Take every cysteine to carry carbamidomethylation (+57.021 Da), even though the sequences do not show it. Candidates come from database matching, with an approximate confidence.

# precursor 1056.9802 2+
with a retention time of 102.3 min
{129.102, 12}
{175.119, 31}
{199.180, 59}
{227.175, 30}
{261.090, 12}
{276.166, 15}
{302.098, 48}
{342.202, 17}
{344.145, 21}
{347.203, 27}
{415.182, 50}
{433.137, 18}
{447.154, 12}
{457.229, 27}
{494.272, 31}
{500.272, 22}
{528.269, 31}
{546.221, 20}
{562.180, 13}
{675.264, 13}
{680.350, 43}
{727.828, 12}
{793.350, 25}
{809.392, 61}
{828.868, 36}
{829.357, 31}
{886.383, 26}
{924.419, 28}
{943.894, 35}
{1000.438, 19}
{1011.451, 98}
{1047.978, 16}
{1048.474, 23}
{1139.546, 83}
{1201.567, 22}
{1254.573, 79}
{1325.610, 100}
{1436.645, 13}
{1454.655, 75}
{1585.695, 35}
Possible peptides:
1. LLDDAMEADKSDEWFATR (near certain, 99%)
PTMs: none; Elemental formula: C91H137N23O33S; Theoretical neutral mass: 2111.9470 Da; Bond coverage: 17 of 17; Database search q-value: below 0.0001; Protein match: Glyoxalase domain-containing protein 4 (Glod4, Q9CPV4); Protein positions: 274-291; Protein's organism: Mus musculus; Order not shown by the fragments: none
Fragment annotation:
  175.12 y1
  276.17 y2
  347.20 y3
  494.27 y4
  680.35 y5
  809.39 y6
  924.42 y7
  1011.45 y8
  1139.55 y9
  1254.57 y10
  1325.61 y11
  1454.66 y12
  727.83 y12++
  1585.70 y13
  793.35 y13++
  828.87 y14++
  886.38 y15++
  943.89 y16++
  1000.44 y17++
  227.18 b2
  342.20 b3
  457.23 b4
  528.27 b5
  1436.65 y12-H2O
  199.18 a2
  500.27 a5
  1047.98 p-H2O++
  1048.47 p-NH3++
  261.09 int. ME
  302.10 int. DDA
  344.15 int. LDD
  415.18 int. LDDA
  433.14 int. DDAM
  447.15 int. DAME

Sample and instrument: Organism: Mus musculus. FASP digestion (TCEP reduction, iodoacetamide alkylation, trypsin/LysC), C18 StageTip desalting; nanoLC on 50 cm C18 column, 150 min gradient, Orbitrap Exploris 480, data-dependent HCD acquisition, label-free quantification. For digestion, trypsin was used. MS2 spectra: HCD, acquired on Orbitrap Exploris 480.